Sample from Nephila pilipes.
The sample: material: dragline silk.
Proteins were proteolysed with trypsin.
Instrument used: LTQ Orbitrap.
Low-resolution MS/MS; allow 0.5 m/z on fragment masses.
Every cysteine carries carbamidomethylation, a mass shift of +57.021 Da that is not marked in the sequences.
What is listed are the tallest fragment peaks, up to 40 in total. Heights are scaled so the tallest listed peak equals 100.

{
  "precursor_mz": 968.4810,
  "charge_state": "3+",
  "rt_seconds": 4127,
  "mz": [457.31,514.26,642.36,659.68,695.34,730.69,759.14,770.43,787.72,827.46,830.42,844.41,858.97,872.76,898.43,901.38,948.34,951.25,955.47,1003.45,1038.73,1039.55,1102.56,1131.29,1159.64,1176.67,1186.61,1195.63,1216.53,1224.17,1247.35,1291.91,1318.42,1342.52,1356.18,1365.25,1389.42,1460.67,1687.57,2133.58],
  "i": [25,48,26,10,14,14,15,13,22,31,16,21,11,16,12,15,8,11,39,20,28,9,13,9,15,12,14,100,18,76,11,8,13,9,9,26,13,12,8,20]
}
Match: GPGQQGPGGLGGAAAAAAAGGLGGFGAGQQGPGQR
Conf.: fairly high
Modifications: none
Molecular formula: C121H191N43O41
Calculated monoisotopic mass: 2902.4183 Da
Bond coverage: 17 of 34
Precursor neutral mass: 2902.421 Da
Residues whose order the peaks leave open: G1-A15, P32-Q34
Assigned peaks:
| m/z | ion |
|---|---|
| 1195.63 | b30++ |
| 1224.17 | b31++ |
| 514.26 | y5+ |
| 955.47 | y10+ |
| 827.46 | y8+ |
| 642.36 | y6+ |
| 1365.25 | b34++ |
| 457.31 | y4+ |
| 787.72 | b21++ |
| 844.41 | b22++ |
| 1003.45 | b26++ |
| 1216.53 | y13+ |
| 872.76 | b23++ |
| 901.38 | b24++ |
| 759.14 | b20++ |
| 1159.64 | y12+ |
| 695.34 | b18++ |
| 730.69 | b19++ |
| 1186.61 | b30-H2O++ |
| 1318.42 | b17+ |
| 770.43 | y7+ |
| 1102.56 | y11+ |
| 898.43 | y9+ |
| 1176.67 | b15+ |
| 1460.67 | b19+ |
| 659.68 | b17++ |
| 1356.18 | b34-H2O++ |